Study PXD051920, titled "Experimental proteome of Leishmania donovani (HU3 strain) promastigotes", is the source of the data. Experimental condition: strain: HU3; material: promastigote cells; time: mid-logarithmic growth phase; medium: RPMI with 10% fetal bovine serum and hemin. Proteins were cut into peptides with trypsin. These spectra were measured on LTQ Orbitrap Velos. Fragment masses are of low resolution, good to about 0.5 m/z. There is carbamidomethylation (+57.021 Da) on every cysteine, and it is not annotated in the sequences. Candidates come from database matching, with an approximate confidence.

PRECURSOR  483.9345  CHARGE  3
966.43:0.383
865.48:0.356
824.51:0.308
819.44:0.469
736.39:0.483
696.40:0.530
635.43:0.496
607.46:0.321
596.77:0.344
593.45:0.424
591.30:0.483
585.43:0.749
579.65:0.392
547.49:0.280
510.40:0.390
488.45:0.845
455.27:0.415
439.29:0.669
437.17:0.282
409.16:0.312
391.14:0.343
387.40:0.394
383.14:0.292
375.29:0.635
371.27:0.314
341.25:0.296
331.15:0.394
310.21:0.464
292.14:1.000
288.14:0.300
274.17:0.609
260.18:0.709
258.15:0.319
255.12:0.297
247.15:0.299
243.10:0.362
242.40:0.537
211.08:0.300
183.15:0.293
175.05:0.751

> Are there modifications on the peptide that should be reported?
Negative.

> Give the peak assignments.
mz,ion
175.05,y1 +R
274.17,y2 +V
387.40,y3 +I
585.43,y5 +TP
292.14,b2 +YK
439.29,b3 +F
607.46,b5 +PA
736.39,b6 +E
865.48,b7 +E
966.43,b8 +T

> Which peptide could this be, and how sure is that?
YKFPAEETPIVR 99%

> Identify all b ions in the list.
b2, b3, b5, b6, b7 and b8.

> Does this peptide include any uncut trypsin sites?
Yes; the enzyme missed 1, after K2.